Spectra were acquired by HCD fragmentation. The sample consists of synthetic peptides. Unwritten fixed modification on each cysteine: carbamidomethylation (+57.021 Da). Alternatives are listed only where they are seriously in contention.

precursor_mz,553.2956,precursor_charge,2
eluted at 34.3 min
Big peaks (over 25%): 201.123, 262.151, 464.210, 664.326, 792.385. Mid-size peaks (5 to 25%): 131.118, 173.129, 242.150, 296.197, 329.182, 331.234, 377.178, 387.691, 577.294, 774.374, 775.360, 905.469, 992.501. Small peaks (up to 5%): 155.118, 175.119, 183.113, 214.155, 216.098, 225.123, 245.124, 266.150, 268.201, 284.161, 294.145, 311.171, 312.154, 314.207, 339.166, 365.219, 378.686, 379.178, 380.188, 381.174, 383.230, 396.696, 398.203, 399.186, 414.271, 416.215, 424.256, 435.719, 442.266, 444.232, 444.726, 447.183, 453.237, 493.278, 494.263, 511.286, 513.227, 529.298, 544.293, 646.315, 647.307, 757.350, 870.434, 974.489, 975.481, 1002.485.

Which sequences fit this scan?
LSLQSLSDSR
Estimated confidence: 99%

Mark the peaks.
ion	m/z
y1	175.119
y2	262.151
y3	377.178
y4	464.210
y5	577.294
y6	664.326
y7	792.385
y7 2+	396.696
y8	905.469
y8 2+	453.237
y9	992.501
b2	201.123
b3	314.207
b4	442.266
b5	529.298
y2-NH3	245.124
y4-NH3	447.183
y6-H2O	646.315
y7-H2O	774.374
y7-NH3	775.360
y7-H2O 2+	387.691
y8-H2O 2+	444.232
y8-NH3 2+	444.726
y9-H2O	974.489
y9-NH3	975.481
b2-H2O	183.113
b3-H2O	296.197
b4-H2O	424.256
b5-H2O	511.286
a2	173.129
a4	414.271
parent-H2O 2+	544.293
internal LQ-CO	214.155
internal QS	216.098
internal LQ	242.150
internal SLQ-H2O	311.171
internal SLQ	329.182
internal SLQS	416.215